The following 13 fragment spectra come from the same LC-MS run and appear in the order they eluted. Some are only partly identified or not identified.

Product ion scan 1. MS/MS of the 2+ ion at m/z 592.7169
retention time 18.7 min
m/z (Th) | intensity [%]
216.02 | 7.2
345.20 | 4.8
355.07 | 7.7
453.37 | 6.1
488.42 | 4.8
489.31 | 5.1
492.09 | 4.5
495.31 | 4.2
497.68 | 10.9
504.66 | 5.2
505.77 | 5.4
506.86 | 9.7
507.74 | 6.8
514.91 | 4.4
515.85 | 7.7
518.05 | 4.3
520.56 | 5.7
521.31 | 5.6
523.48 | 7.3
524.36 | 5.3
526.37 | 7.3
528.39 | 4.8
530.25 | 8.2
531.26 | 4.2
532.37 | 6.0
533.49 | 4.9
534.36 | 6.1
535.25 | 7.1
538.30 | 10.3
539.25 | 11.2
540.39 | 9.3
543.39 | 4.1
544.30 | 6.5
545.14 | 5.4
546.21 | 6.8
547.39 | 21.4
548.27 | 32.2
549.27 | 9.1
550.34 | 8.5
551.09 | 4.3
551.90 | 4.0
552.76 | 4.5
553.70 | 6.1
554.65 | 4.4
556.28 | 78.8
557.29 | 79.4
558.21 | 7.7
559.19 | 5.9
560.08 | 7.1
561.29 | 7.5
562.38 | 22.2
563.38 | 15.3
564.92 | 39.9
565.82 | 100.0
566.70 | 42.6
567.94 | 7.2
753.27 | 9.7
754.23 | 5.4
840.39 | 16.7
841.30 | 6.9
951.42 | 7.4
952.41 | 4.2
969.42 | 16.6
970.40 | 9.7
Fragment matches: 453.37 y3 +YDR | 753.27 y5 +GY[Phospho] | 840.39 y6 +S | 969.42 y7 +E | 216.02 b2 +SQ | 345.20 b3 +E | 489.31 b5 +SG | 951.42 y7-H2O | 754.23 y5 iso1 | 841.30 y6 iso1 | 970.40 y7 iso1
Assignment: SQESGY[Phospho]YDR (tentative); alternatively SQESGYY[Phospho]DR (speculative)
The doubt is over which residue is modified.
Taxon: Homo sapiens | Neutral mass: 1183.419 Da

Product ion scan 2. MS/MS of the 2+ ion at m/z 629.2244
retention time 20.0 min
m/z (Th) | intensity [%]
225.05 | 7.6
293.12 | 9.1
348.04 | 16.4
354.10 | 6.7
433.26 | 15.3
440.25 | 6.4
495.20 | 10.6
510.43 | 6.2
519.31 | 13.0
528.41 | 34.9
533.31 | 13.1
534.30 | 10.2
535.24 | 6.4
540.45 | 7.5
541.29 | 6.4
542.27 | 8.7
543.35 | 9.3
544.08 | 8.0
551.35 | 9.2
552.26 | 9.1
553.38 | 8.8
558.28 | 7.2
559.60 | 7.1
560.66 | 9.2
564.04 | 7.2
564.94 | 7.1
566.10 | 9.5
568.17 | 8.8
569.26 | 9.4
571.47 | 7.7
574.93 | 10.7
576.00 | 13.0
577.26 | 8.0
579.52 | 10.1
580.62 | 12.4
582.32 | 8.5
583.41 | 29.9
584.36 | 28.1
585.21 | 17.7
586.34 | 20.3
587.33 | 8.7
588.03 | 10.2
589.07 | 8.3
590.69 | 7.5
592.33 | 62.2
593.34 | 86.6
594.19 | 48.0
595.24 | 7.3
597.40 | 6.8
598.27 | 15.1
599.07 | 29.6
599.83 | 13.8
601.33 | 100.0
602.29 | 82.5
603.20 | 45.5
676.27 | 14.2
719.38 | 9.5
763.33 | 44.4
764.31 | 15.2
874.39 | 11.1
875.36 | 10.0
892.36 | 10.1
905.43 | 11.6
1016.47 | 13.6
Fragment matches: 433.26 y4 | 676.27 y5 +Y[Phospho] | 763.33 y6 +S | 892.36 y7 +E | 528.41 y8^2 +Y | 495.20 b4 | 582.32 b5 +S | 874.39 y7-H2O | 348.04 b3-H2O | 564.04 b5-H2O | 764.31 y6 iso1
Assignment: DSYESY[Phospho]GNSR (good)
Neutral mass: 1256.434 Da

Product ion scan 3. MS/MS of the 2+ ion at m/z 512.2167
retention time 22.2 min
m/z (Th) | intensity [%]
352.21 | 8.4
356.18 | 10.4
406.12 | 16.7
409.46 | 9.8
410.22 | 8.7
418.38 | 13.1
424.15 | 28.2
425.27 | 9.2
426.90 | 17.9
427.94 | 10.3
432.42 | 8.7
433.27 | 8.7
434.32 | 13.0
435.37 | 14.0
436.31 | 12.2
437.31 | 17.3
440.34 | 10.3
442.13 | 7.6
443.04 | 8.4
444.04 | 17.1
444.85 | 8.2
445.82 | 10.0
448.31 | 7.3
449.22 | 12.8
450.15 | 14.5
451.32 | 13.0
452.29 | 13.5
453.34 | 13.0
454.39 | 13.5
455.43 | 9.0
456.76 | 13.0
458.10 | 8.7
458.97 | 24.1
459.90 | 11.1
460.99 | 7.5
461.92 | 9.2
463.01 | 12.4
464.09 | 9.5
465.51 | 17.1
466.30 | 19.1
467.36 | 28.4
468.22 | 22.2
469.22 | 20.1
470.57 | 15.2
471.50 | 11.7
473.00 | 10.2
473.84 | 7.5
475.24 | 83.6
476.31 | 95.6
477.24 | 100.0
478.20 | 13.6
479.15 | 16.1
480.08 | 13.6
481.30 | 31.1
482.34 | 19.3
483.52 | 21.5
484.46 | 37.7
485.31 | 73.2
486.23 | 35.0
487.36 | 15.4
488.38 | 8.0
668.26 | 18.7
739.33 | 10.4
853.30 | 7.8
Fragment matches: 668.26 y4 | 739.33 y5 +A | 853.30 y6 +N | 356.18 b4
Assignment: VANASYY[Phospho]R (tentative); alternatively VANASY[Phospho]YR (speculative); alternatively VANAS[Phospho]YYR (speculative)
The doubt is over which residue is modified.
Taxon: Homo sapiens | Neutral mass: 1022.419 Da

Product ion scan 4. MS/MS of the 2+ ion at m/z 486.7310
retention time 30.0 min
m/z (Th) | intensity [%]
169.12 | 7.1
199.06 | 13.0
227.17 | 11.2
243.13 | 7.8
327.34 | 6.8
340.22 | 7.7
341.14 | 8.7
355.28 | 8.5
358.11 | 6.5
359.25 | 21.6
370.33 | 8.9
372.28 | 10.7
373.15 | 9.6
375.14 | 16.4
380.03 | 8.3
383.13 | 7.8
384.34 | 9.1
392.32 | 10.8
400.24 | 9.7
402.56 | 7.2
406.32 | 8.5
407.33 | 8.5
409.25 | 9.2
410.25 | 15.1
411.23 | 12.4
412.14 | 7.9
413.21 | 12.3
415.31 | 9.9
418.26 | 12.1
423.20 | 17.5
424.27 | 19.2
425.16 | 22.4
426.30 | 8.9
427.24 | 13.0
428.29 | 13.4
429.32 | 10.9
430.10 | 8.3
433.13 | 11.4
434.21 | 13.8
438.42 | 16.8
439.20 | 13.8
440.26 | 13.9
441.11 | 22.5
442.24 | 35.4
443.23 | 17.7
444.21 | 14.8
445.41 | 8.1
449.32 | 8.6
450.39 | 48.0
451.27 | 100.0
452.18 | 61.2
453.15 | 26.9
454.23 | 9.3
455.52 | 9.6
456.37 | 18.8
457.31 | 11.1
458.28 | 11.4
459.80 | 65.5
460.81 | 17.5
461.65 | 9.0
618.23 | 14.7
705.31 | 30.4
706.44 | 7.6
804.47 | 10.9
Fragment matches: 418.26 y2 +Y[Phospho]R | 618.23 y4 +SL | 705.31 y5 +S | 804.47 y6 +V | 402.56 y6^2 | 451.27 y7^2 +P | 169.12 b2 +AP | 355.28 b4 +VS | 442.24 b5 +S | 400.24 y2-H2O | 424.27 b5-H2O | 327.34 a4 | 706.44 y5 iso1
Assignment: APVSSLY[Phospho]R (firm)
Taxon: Homo sapiens | Neutral mass: 971.447 Da

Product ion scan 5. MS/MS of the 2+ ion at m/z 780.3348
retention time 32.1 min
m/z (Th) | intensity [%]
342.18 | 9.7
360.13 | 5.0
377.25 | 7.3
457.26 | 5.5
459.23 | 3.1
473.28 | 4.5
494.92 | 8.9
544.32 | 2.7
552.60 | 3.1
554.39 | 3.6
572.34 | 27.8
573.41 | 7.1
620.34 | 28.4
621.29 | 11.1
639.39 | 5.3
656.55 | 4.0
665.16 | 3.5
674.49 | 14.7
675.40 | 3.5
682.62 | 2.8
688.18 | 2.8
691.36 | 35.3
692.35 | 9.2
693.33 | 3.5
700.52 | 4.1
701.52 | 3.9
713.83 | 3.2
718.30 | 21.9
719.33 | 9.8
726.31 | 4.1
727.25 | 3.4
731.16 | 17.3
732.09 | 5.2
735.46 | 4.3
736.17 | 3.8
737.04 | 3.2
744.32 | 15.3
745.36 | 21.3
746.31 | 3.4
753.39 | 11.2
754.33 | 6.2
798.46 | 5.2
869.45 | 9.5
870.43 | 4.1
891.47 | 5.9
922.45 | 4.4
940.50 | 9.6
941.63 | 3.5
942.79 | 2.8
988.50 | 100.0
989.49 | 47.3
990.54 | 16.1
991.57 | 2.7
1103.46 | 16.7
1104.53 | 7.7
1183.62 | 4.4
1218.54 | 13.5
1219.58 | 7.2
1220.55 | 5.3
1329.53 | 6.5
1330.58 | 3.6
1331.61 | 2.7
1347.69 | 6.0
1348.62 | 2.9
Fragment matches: 377.25 y3 +TTR | 620.34 y4 +Y[Phospho] | 691.36 y5 +A | 891.47 y7 +EA | 988.50 y8 +P | 494.92 y8^2 | 1103.46 y9 +D | 1218.54 y10 +D | 1347.69 y11 +E | 674.49 y11^2 | 731.16 y12^2 +L | 342.18 b3 +VLE | 457.26 b4 +D | 572.34 b5 +D | 798.46 b7 +PE | 869.45 b8 +A | 940.50 b9 +A | 1183.62 b10 +Y[Phospho] | 744.32 y6-H2O | 745.36 y6-NH3 | 1329.53 y11-H2O | 554.39 b5-H2O | 922.45 b9-H2O | 544.32 a5 | 573.41 b5 iso1 | 621.29 y4 iso1 | 692.35 y5 iso1 | 746.31 y6-NH3 iso1 | 870.43 b8 iso1 | 941.63 b9 iso1 | 989.49 y8 iso1 | 1104.53 y9 iso1 | 1219.58 y10 iso1 | 1348.62 y11 iso1
Assignment: VLEDDPEAAY[Phospho]TTR (firm)
Neutral mass: 1558.655 Da

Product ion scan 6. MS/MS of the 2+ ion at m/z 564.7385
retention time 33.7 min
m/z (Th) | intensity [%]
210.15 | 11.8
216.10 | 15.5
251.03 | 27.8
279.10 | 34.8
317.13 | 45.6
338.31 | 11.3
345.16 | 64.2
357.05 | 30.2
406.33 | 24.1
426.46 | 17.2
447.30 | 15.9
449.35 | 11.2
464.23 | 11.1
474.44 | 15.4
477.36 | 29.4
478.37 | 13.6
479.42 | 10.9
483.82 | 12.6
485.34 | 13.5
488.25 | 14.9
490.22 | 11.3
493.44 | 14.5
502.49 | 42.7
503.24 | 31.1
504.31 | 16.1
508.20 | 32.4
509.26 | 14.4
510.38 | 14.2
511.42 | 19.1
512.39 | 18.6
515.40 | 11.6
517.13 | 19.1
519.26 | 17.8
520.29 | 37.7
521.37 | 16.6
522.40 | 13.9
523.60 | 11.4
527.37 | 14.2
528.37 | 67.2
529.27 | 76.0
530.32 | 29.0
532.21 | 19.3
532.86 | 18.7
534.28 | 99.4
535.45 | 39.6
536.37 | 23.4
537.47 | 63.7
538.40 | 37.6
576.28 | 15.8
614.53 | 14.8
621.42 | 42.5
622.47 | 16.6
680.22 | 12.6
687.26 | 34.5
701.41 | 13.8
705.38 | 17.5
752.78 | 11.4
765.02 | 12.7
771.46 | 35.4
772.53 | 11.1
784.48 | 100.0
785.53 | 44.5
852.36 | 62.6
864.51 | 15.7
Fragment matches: 338.31 y2 +YR | 534.28 y4 +PV | 621.42 y5 +S | 784.48 y6 +Y | 345.16 b2 +TY[Phospho] | 508.20 b3 +Y | 490.22 b3-H2O | 317.13 a2 | 509.26 b3 iso1 | 535.45 y4 iso1 | 622.47 y5 iso1 | 785.53 y6 iso1
Assignment: TY[Phospho]YSPVYR (good)
Taxon: Homo sapiens | Neutral mass: 1127.462 Da

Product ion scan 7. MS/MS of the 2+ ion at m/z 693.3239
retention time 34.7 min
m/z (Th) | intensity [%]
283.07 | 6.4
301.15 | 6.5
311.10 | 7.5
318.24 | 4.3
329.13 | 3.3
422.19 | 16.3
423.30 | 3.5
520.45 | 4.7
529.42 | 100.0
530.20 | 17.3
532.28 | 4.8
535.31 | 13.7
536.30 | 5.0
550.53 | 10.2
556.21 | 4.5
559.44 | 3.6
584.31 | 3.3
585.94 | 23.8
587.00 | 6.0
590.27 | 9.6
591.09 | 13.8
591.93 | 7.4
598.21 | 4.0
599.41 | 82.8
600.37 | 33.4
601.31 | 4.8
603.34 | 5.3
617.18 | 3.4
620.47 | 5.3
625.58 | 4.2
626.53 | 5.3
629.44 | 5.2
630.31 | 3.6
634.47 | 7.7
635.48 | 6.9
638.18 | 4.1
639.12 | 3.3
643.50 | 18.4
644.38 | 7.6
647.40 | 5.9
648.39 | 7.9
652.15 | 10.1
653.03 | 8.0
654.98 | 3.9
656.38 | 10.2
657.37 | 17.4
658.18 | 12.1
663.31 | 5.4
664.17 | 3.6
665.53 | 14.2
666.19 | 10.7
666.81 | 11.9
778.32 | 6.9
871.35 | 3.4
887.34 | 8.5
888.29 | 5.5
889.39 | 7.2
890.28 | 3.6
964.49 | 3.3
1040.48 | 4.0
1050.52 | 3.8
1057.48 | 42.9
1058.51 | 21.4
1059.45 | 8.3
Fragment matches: 318.24 y3 +NGK | 532.28 y5 +TI | 603.34 y6 +A | 1057.48 y9 +PNY[Phospho] | 529.42 y9^2 | 585.94 y10^2 +L | 329.13 b4 | 311.10 b4-H2O | 1050.52 b10-H2O | 1058.51 y9 iso1
Assignment: AGSLPNY[Phospho]ATINGK (firm)
Taxon: Homo sapiens | Neutral mass: 1384.633 Da

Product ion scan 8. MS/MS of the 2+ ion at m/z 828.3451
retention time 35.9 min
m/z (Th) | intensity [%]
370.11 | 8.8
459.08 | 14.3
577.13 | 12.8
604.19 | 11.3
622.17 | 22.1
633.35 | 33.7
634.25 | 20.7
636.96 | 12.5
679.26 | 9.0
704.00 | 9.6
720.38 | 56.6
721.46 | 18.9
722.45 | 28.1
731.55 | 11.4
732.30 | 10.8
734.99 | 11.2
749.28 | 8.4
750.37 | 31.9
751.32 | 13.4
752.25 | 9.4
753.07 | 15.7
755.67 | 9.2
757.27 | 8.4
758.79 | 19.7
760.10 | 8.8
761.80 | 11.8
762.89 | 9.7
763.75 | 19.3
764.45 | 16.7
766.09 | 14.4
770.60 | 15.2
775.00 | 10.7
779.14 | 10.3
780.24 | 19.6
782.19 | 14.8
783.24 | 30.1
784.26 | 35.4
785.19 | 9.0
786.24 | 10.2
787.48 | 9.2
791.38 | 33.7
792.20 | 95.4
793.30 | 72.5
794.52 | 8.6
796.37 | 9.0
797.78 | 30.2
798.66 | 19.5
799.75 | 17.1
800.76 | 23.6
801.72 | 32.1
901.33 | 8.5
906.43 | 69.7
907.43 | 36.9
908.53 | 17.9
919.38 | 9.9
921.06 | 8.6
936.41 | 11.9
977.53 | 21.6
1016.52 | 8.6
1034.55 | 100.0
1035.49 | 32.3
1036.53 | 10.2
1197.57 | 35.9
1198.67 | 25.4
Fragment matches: 633.35 y5 | 720.38 y6 +S | 906.43 y8 +SV | 977.53 y9 +A | 1034.55 y10 +G | 1197.57 y11 +Y | 459.08 b4 | 622.17 b5 +Y | 679.26 b6 +G | 750.37 b7 +A | 936.41 b9 +SV | 1016.52 y10-H2O | 370.11 b3-H2O | 604.19 b5-H2O | 721.46 y6 iso1 | 751.32 b7 iso1 | 907.43 y8 iso1 | 1035.49 y10 iso1 | 1198.67 y11 iso1
Assignment: Y[Phospho]SGAYGASVSDEELK (tentative); alternatively YS[Phospho]GAYGASVSDEELK (tentative)
The doubt is over which residue is modified.
Taxon: Homo sapiens | Neutral mass: 1654.676 Da

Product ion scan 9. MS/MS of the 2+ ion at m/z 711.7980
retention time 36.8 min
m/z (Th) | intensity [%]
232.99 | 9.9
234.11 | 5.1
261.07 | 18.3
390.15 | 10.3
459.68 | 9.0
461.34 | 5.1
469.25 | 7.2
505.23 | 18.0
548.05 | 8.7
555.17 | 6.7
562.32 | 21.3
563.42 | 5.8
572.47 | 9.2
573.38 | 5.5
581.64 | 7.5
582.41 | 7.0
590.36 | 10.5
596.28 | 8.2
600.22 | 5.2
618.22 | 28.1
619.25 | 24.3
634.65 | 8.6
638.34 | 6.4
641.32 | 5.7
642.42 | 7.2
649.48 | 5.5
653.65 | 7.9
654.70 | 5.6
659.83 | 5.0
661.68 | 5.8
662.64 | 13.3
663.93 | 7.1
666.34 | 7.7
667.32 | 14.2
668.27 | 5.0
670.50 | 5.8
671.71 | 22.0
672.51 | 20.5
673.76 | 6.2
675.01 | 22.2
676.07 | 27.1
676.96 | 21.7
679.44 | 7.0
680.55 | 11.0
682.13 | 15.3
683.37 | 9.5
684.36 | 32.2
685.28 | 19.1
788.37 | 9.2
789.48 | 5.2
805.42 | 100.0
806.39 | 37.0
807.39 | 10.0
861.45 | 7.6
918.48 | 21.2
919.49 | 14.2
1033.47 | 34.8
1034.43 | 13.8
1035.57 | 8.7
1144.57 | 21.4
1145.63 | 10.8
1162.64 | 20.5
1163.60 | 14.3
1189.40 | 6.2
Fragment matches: 461.34 y4 | 562.32 y5 +T | 805.42 y6 +Y[Phospho] | 918.48 y7 +I | 459.68 y7^2 | 1033.47 y8 +D | 1162.64 y9 +E | 261.07 b2 +ME | 390.15 b3 +E | 505.23 b4 +D | 618.22 b5 +I | 1189.40 b9 | 788.37 y6-NH3 | 600.22 b5-H2O | 232.99 a2 | 563.42 y5 iso1 | 789.48 y6-NH3 iso1 | 806.39 y6 iso1 | 919.49 y7 iso1 | 1034.43 y8 iso1 | 1163.60 y9 iso1
Assignment: MEEDIY[Phospho]TNLSK (firm)
Taxon: Homo sapiens | Neutral mass: 1421.581 Da

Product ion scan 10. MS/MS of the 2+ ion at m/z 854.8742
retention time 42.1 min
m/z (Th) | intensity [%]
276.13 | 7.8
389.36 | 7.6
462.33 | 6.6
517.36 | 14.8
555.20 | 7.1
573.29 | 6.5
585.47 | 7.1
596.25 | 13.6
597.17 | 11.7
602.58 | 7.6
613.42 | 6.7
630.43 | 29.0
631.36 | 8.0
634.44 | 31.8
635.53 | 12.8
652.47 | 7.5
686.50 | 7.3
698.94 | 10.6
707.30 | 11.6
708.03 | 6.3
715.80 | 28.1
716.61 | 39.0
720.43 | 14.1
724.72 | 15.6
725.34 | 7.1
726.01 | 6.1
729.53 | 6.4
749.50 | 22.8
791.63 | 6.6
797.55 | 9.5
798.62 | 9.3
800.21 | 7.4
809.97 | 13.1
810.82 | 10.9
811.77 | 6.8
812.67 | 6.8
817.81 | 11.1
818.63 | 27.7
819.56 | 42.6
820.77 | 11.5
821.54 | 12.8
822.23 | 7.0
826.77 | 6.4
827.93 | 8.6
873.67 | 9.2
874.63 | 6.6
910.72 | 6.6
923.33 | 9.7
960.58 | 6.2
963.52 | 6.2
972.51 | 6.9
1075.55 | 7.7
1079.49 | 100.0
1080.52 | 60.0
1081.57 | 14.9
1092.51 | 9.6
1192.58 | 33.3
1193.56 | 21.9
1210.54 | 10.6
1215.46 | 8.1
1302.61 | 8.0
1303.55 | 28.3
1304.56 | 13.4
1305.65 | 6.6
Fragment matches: 634.44 y6 | 749.50 y7 +D | 1079.49 y9 +Y[Phospho]S | 1192.58 y10 +I | 389.36 b3 +LFQ | 517.36 b4 +Q | 630.43 b5 +I | 873.67 b6 +Y[Phospho] | 960.58 b7 +S | 1075.55 b8 +D | 1302.61 y11-H2O | 1303.55 y11-NH3 | 613.42 b5-NH3 | 602.58 a5 | 631.36 b5 iso1 | 635.53 y6 iso1 | 874.63 b6 iso1 | 1080.52 y9 iso1 | 1193.56 y10 iso1 | 1304.56 y11-NH3 iso1
Assignment: LFQQIY[Phospho]SDGSDEVK (good)
Taxon: Homo sapiens | Neutral mass: 1707.734 Da

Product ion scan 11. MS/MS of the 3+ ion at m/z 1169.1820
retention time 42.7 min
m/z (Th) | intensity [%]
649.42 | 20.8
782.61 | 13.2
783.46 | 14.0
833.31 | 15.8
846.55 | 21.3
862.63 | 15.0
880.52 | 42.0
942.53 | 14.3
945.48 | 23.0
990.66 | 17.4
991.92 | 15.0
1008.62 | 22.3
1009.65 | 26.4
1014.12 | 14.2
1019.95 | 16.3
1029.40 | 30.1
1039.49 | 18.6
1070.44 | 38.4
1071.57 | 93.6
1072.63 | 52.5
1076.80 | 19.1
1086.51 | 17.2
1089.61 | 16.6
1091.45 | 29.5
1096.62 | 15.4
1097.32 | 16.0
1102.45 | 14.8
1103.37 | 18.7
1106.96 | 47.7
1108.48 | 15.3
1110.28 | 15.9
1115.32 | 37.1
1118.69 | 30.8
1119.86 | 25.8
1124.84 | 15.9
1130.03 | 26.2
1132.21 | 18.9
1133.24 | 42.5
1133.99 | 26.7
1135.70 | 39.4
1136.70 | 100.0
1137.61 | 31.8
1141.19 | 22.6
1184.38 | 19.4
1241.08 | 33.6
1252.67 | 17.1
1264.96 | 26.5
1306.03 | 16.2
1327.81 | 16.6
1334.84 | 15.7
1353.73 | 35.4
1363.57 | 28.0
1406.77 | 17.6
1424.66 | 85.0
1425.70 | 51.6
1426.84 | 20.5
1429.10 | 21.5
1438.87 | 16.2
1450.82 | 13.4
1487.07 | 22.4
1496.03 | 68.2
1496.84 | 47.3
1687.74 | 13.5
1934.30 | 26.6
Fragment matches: 649.42 y7 | 1071.57 y11 | 1252.67 y12 +T[Phospho] | 1353.73 y13 +T | 1424.66 y14 +A | 1029.40 y20^2 | 1086.51 y21^2 +D | 1363.57 y26^2 | 1496.03 y29^2 +PPA | 880.52 b9 | 1008.62 b10 +Q | 1334.84 b13 +QPT | 991.92 b19^2 | 1429.10 b27^2 | 1019.95 y20-H2O^2 | 1118.69 b22-H2O^2 or b11-H2O | 1072.63 y11 iso1 | 1425.70 y14 iso1
Assignment: VEEASPPAVQQPTDPAS[Phospho]PTVATT[Phospho]PEPVGSDAGDK (good)
Taxon: Homo sapiens | Neutral mass: 3504.524 Da

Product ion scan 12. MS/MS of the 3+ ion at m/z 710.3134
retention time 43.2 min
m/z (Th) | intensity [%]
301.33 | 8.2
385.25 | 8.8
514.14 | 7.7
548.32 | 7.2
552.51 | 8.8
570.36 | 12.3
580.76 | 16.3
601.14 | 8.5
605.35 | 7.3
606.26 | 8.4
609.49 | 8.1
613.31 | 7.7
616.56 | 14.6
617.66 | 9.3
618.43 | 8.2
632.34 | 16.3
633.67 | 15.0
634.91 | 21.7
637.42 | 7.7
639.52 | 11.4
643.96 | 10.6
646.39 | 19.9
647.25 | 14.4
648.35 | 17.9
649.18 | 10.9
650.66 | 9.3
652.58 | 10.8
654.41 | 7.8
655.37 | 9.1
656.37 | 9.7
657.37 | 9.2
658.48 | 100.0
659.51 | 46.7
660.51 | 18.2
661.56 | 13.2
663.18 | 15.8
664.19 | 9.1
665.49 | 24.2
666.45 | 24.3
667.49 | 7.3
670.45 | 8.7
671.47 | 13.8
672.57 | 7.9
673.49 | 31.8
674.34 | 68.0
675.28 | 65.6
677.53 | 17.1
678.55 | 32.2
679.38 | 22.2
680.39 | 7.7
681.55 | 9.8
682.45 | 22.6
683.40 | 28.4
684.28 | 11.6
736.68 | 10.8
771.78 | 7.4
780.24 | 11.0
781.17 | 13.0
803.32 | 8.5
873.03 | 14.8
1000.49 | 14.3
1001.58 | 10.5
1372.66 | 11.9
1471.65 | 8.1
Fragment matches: 301.33 y3 +PGK | 658.48 y6 +PM[Oxidation]L | 780.24 y13^2 | 873.03 y15^2 +GQ | 385.25 b4 | 570.36 b6 +GQ | 1372.66 b12 | 1471.65 b13 +V | 736.68 b13^2 | 656.37 a7 | 1000.49 y8 or b10 | 659.51 y6 iso1
Assignment: SSPLGQNDNSEY[Phospho]VPM[Oxidation]LPGK (fair); alternatively SSPLGQNDNS[Phospho]EYVPM[Oxidation]LPGK (speculative)
The doubt is over which residue is modified.
Taxon: Homo sapiens | Neutral mass: 2127.918 Da

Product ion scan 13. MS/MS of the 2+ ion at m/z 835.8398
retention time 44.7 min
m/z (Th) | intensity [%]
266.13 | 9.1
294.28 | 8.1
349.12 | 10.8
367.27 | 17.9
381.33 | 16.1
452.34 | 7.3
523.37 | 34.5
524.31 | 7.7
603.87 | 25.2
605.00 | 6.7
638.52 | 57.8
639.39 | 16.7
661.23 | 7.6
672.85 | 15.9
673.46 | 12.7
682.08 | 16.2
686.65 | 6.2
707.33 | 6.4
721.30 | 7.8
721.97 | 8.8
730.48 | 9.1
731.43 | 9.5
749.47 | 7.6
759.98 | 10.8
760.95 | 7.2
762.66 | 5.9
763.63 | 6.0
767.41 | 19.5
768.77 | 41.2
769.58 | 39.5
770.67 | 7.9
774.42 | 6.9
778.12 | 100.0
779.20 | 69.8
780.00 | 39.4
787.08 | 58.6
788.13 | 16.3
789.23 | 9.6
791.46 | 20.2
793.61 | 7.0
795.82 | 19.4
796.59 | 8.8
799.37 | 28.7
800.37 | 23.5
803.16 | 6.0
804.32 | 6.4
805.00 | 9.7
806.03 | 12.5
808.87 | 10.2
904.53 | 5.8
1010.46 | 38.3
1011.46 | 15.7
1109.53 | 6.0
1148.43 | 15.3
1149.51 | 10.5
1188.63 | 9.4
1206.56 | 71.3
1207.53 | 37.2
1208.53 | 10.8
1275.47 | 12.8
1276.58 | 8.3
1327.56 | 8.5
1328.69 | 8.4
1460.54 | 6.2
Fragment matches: 294.28 y2 +FK | 381.33 y3 +S | 452.34 y4 +A | 523.37 y5 +A | 767.41 y7 +ED | 1010.46 y8 +Y[Phospho] | 1109.53 y9 +V | 1206.56 y10 +P | 603.87 y10^2 | 1460.54 y12 +SS[Phospho] | 661.23 b6 | 904.53 b7 +Y[Phospho] | 1148.43 b9 +ED | 749.47 y7-H2O | 1188.63 y10-H2O | 1275.47 y11-H3PO4 | 682.08 y12-H3PO4^2 | 721.97 y12-H2O^2 | 730.48 y13-H3PO4^2 | 367.27 b4-H3PO4 | 638.52 y6 or y11-H3PO4^2 | 787.08 parent-H3PO4^2 | 524.31 y5 iso1 | 1011.46 y8 iso1 | 1149.51 b9 iso1 | 1207.53 y10 iso1 | 1276.58 y11-H3PO4 iso1
Assignment: LPSS[Phospho]PVY[Phospho]EDAASFK (good); alternatively LPS[Phospho]SPVY[Phospho]EDAASFK (speculative)
The doubt is over which residue is modified.
Taxon: Homo sapiens | Neutral mass: 1669.665 Da

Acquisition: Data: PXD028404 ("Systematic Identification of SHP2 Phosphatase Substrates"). Organism(s): Homo sapiens. The study identifies direct substrates of the tyrosine phosphatase SHP2 (PTPN11) by combining three phosphoproteomic experiments in SHP2-knockout HEK293 cells re-expressing wild-type or substrate-trapping (C459S/D425A) SHP2 after EGF stimulation. The experiments are pull-down of the trapping mutant complex, global phosphotyrosine profiling, and an in vitro dephosphorylation assay of vanadate-released trapped substrates. DOK1 pull-downs were used for validation. Experimental condition: strain: HEK293 SHP2 knockout; material: cells; genotype: SHP2 C459S/D425A substrate-trapping mutant; treatment: EGF; extract: global, PT66 phosphotyrosine antibody and PolyMAC enrichment. Proteins were digested with trypsin. MS/MS on LTQ Orbitrap Velos, fragmentation by CID. Fragment m/z values are accurate only to about 0.5.